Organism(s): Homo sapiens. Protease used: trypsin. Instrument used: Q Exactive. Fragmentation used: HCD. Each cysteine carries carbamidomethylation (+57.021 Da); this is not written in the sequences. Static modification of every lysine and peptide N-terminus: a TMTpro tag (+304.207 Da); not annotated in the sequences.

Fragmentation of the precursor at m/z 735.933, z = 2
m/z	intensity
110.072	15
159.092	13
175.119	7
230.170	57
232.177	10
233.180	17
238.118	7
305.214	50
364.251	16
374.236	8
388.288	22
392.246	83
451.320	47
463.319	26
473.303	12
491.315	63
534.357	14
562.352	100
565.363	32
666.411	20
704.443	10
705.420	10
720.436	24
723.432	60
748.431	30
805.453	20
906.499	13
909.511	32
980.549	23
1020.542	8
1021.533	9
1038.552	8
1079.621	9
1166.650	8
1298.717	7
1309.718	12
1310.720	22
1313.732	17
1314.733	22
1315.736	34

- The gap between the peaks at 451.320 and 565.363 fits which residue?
  The two peaks differ by 114.043; this matches asparagine (N), residue mass 114.043.

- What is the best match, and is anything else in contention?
  SVAWGTNK (very strong, 99%)

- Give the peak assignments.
  562.352: b3
392.246: b1
491.315: b2
723.432: y4
305.214: tag ion
451.320: y1
909.511: y5
565.363: y2
748.431: b4
463.319: a2
720.436: a4
980.549: y6
666.411: y3
805.453: b5
364.251: a1
534.357: a3
906.499: b6
159.092: W immonium
473.303: b2-H2O
705.420: y4-H2O
1079.621: y7
1020.542: b7

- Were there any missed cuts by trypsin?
  Zero missed sites.

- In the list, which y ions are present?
  y1, y2, y3, y4, y5, y6 and y7.

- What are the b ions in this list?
  b1, b2, b3, b4, b5, b6 and b7.

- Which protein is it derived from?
  Superkiller complex protein 8 (SKIC8, Q9GZS3), residues 21 to 28.